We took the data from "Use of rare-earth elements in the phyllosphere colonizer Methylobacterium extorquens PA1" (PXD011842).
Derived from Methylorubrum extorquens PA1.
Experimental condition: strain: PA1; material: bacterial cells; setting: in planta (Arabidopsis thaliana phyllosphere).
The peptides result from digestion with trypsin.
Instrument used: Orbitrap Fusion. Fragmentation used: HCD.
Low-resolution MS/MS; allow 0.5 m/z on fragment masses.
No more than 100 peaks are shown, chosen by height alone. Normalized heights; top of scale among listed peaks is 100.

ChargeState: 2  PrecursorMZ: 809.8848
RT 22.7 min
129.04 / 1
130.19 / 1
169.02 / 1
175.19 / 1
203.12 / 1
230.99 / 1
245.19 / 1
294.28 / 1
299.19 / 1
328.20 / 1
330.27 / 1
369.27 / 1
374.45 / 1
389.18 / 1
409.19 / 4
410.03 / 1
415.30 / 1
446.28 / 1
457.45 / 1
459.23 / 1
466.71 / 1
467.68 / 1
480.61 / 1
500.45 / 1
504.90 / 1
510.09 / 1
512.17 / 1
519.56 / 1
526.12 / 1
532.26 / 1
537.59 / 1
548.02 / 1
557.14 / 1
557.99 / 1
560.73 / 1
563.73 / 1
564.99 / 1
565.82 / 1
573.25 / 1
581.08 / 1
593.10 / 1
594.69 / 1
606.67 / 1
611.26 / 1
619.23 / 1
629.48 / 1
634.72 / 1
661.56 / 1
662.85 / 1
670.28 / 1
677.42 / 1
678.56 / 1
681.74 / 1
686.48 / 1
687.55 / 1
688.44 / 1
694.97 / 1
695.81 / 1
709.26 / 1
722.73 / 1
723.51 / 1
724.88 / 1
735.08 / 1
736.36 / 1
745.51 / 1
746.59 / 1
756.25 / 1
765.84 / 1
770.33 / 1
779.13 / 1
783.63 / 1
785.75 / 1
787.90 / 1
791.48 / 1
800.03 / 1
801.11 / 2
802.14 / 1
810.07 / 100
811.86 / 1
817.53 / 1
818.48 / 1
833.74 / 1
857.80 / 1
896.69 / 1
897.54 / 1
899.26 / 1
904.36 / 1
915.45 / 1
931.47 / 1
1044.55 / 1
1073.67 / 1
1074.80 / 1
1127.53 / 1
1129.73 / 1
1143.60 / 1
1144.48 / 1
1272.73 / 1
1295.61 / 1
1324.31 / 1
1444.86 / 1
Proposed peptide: TEVEVEDERGNVSR
Estimated probability: 0.99
Could also be: none
Theoretical neutral mass: 1617.7594 Da
Precursor mass error: -2.7 ppm
Explained intensity: 12%
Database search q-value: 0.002
Neutral mass: 1617.755 Da
Order not fixed by the main ion series: T1-E2, V5-E6, N11-S13
Annotation:
y_1	175.19
y_5	532.26
y_6	688.44
y_7	817.53
y_7 2+	409.19
y_8 2+	466.71
y_10 2+	581.08
y_12 2+	694.97
b_2	230.99
b_3	330.27
b_4	459.23
b_8	931.47
b_10	1144.48
b_13	1444.86
y_2-NH3	245.19
y_8-NH3	915.45
b_10-NH3	1127.53
a_2	203.12
precursor-H2O 2+	801.11
y_7 iso1	818.48